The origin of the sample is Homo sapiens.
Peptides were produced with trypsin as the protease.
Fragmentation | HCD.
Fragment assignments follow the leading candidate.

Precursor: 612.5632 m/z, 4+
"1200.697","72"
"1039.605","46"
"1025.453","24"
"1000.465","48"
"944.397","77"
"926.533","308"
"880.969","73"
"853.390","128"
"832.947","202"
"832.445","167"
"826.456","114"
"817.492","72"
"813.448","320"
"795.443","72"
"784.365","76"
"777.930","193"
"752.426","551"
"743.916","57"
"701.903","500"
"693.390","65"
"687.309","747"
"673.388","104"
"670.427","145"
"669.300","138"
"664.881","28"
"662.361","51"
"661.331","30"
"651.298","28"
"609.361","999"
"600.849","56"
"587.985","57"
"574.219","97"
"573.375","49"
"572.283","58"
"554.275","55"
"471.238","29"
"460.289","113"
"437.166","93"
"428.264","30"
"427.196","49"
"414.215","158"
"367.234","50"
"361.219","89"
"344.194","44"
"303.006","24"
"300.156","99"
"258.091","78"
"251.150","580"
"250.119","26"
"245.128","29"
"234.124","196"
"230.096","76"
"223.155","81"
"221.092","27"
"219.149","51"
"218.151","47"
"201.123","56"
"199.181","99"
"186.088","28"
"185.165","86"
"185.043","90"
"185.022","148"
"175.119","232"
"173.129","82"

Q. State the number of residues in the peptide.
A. The peptide has 21 residues.

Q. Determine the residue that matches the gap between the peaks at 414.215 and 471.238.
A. The observed gap, 57.023, agrees with the residue mass of glycine (G), 57.021.

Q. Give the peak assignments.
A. y1 +R 175.119 | y3 +SV 361.219 | y4 +V 460.289 | y5 +L 573.375 | y6 +P 670.427 | y7 +F 817.492 | y10++ +PFR 609.361 | y11++ +Q 673.388 | y12++ +G 701.903 | y13++ +T 752.426 | y14++ +C(cam) 832.445 | y15++ +P 880.969 | b2 +LH 251.150 | b3 +Y 414.215 | b4 +G 471.238 | b5 +T 572.283 | b6 +D 687.309 | b7 +P 784.365 | b8 +C(cam) 944.397 | y3-NH3 344.194 | y10-NH3 1200.697 | y10-NH3++ 600.849 | y11-NH3++ 664.881 | y12-NH3++ 693.390 | y13-NH3++ 743.916 | b5-H2O 554.275 | b6-H2O 669.300 | a2 223.155 | int GQ 186.088 | int YG 221.092 | int PC(cam)-CO 230.096 | int PF 245.128 | int PC(cam) 258.091 | int YGTD 437.166 | y14++ isotope 832.947

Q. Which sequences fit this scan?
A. LHYGTDPC(cam)TGQPFRFPLVSVR - secure

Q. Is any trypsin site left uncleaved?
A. Missed after R14; count 1.